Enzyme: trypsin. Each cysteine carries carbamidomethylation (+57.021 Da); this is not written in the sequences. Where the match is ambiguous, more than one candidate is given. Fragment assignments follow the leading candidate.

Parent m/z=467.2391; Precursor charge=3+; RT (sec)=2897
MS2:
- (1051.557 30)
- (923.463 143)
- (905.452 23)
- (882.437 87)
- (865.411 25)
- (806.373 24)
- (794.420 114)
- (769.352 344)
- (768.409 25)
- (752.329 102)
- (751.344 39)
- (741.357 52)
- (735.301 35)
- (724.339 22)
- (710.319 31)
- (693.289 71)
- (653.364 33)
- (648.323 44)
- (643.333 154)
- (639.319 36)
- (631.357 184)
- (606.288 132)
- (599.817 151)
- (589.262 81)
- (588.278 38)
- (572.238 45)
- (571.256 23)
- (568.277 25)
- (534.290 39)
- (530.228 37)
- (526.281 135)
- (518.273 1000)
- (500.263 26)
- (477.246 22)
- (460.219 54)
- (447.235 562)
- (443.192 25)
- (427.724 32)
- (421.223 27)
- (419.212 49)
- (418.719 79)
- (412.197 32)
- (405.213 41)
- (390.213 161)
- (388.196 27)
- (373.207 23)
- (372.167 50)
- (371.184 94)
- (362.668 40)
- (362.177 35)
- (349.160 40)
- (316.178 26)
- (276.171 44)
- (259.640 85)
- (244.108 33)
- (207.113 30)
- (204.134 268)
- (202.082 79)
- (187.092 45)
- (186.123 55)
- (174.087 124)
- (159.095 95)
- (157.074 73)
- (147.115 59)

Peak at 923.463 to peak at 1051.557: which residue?
The residue mass of lysine (K) is 128.095, which matches the gap of 128.094.

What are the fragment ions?
y1 (147.115); y2 (204.134); y3 (390.213); y4 (447.235); y5 (518.273); y5++ (259.640); y6 (631.357); y6++ (316.178); y7 (794.420); y8 (923.463); y9 (1051.557); y9++ (526.281); y10++ (599.817); y11++ (643.333); b2 (202.082); b4 (477.246); b5 (606.288); b6 (769.352); b7 (882.437); y2-H2O (186.123); y8-H2O (905.452); b4-NH3 (460.219); b5-H2O (588.278); b5-NH3 (589.262); b6-H2O (751.344); b6-NH3 (752.329); b7-NH3 (865.411); a2 (174.087); a6 (741.357); GW internal (244.108); FK internal (276.171); AGWG internal (372.167); FKE internal (405.213); KEYL internal (534.290); FKEY internal (568.277)

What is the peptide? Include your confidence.
NSFKEYLAGWGK
Match probability: 99%

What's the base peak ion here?
The peak at m/z 518.273 is y5: the last 5 residues (AGWGK), charge 1+.

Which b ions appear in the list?
b2, b4, b5, b6 and b7.

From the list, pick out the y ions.
y1, y2, y3, y4, y5, y6, y7, y8, y9, y10 and y11.